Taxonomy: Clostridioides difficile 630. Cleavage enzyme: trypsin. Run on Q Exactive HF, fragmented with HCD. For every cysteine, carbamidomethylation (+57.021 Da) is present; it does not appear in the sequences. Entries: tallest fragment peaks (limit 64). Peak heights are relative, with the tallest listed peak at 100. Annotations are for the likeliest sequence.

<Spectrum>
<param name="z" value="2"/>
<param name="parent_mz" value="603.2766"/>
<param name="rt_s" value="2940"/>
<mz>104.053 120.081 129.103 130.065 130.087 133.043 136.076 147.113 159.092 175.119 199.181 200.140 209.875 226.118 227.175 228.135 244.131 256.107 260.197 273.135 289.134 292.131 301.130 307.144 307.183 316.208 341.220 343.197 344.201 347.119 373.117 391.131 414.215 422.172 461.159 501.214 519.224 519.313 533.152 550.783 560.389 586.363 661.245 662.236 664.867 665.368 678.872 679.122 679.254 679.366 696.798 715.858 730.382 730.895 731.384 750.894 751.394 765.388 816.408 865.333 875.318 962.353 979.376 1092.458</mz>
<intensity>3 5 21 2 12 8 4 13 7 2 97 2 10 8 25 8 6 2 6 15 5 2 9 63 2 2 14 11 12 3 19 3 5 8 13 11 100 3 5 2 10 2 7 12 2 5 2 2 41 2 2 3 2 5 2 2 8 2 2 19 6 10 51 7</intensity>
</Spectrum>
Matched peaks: 147.11: y1 +K; 307.14: y2 +C; 422.17: y3 +D; 519.22: y4 +P; 679.25: y5 +C; 865.33: y6 +W; 979.38: y7 +N; 1092.46: y8 +I; 227.18: b2 +II; 341.22: b3 +N; 129.10: y1-18; 130.09: y1-17; 289.13: y2-18; 501.21: y4-18; 661.25: y5-18; 962.35: y7-17; 199.18: a2; 200.14: IN-28 internal; 228.14: IN internal; 273.14: NW-28 internal; 301.13: NW internal; 347.12: WC internal; 373.12: CPD internal; 414.22: INW internal; 461.16: NWC internal; 533.15: CPDC internal; 133.04: immonium C(cam); 159.09: immonium W
Candidate peptides: {"IINWCPDCK": "99%"}
Mods: only the fixed ones
Formula: C52H80N14O15S2
Monoisotopic mass: 1204.5369 Da
Mass error: +1.4 ppm
Protein: Valine--tRNA ligase (valS, Q180A1)
Protein positions: 177-185
Protein's organism: Clostridioides difficile